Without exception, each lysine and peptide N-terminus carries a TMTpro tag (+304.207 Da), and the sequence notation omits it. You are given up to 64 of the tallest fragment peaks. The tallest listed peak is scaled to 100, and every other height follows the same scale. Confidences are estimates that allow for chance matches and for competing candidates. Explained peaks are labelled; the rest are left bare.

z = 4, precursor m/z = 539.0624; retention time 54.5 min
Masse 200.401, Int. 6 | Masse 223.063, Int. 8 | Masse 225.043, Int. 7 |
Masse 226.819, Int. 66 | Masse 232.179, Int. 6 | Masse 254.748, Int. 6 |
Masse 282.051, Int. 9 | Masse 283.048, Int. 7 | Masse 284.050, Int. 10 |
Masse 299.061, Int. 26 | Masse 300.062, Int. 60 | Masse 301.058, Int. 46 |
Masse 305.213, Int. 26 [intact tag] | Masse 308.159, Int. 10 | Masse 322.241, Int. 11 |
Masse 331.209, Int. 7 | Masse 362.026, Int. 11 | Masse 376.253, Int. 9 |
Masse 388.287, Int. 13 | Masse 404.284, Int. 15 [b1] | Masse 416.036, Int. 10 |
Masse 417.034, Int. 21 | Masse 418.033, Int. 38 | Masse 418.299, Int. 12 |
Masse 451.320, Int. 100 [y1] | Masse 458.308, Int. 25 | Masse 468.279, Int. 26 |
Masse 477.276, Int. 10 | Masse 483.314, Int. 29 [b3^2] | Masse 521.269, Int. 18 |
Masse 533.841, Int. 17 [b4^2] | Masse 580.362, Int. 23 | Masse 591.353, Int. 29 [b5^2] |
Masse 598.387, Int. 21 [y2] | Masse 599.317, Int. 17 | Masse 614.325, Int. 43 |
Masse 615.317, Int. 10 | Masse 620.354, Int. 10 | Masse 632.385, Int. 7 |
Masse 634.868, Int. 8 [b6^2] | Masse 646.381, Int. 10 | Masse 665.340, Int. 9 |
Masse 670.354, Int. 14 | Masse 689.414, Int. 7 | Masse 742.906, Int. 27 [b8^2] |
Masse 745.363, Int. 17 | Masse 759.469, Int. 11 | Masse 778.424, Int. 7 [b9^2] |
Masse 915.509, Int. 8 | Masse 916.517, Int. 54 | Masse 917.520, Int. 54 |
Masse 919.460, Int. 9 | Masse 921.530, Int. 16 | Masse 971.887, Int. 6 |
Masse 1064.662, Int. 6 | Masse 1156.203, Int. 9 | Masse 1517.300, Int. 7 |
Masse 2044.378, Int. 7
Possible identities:
1. VEKTDSTDAFK	high, 99%
Modified residues: only the fixed ones
Chemical formula: C77[13C]21H160N16[15N]6O30
Monoisotopic mass: 2152.2197 Da
Bond coverage: 8 of 10
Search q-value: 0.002
Source protein: Large ribosomal subunit assembly factor BipA (typA, Q6MRF0)
Protein's organism: Bdellovibrio bacteriovorus
Measured neutral mass: 2152.220 Da
Order not fixed by the main ion series: E2-K3, T7-D8

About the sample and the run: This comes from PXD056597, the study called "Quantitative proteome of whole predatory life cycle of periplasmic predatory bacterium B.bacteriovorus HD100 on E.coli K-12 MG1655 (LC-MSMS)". The origin of the sample is Bdellovibrio bacteriovorus HD100. Experimental condition: strain: HD100 and K-12 MG1655; material: cell pellet; genotype: wild type; medium: Ca/HEPES buffer. Protease: trypsin. Measured on Orbitrap Fusion Lumos.